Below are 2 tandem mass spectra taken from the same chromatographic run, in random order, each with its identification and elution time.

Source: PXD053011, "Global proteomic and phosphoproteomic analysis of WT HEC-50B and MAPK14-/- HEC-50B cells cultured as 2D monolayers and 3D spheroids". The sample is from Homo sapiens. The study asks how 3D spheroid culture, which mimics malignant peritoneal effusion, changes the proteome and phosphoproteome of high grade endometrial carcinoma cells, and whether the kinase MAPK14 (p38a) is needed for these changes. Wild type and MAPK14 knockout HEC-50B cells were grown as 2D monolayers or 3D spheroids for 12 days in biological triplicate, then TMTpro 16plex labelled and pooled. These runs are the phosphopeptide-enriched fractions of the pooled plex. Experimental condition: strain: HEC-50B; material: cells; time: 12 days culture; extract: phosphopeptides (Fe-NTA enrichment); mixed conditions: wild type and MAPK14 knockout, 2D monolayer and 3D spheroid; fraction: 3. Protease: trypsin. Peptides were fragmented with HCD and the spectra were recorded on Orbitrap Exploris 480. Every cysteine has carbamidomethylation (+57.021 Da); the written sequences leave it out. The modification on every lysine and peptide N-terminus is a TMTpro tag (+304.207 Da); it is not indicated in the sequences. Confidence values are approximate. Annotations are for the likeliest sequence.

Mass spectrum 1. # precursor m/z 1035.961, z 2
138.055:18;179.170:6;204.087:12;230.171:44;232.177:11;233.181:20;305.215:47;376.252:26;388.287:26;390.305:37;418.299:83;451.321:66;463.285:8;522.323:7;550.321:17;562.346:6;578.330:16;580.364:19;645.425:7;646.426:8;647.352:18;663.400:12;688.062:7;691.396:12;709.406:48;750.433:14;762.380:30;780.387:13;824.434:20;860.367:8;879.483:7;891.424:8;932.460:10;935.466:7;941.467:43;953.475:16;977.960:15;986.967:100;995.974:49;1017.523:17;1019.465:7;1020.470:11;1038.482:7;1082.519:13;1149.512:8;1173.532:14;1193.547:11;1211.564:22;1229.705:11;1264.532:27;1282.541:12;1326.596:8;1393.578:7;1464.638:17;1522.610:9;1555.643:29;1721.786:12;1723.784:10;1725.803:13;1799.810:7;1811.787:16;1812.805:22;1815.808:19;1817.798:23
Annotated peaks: 451.321 y1, 580.364 y2, 709.406 y3, 824.434 y4, 953.475 y5, 1082.519 y6, 1211.564 y7, 1326.596 y8, 418.299 b1, 578.330 b2, 691.396 y3-H2O, 935.466 y5-H2O, 1193.547 y7-H2O, 1555.643 y10-H3PO4, 647.352 b3-H3PO4, 762.380 b4-H3PO4, 891.424 b5-H3PO4, 1020.470 b6-H3PO4, 1149.512 b7-H3PO4, 1264.532 b8-H3PO4, 1393.578 b9-H3PO4, 1522.610 b10-H3PO4, 390.305 a1, 986.967 precursor-H3PO4 2+, 305.215 intact tag
Call: ICS(ph)DEEEDEEK
Chance of being right: 99%
RT (min): 40.8

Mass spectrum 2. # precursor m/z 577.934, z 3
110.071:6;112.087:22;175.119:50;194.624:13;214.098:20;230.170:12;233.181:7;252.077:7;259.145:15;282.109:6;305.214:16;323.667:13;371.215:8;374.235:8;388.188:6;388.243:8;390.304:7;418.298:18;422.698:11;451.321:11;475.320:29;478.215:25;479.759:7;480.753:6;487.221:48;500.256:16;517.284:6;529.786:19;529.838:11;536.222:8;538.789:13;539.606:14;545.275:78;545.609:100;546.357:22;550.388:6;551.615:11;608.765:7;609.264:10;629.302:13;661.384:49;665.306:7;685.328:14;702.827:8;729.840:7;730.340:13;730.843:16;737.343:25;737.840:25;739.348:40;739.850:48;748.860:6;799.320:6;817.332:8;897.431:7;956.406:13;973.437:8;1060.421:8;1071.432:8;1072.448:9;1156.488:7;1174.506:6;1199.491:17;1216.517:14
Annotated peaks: 175.119 y1, 388.243 y3, 194.624 y3 2+, 517.284 y4, 259.145 y4 2+, 323.667 y5 2+, 388.188 y6 2+, 418.298 b1, 475.320 b2, 546.357 b3, 661.384 b4, 371.215 y3-NH3, 500.256 y4-NH3, 629.302 y5-NH3, 422.698 y7-H3PO4 2+, 973.437 y8-H3PO4, 487.221 y8-H3PO4 2+, 1216.517 y11-H3PO4, 608.765 y11-H3PO4 2+, 390.304 a1, 545.275 precursor-H3PO4 3+, 112.087 Imm-R-NH3, 305.214 intact tag, 545.609 precursor-H3PO4 3+ isotope, 609.264 y11-H3PO4 2+ isotope
Call: LGADES(ph)EEEGRR
Chance of being right: 99%
RT (min): 30.6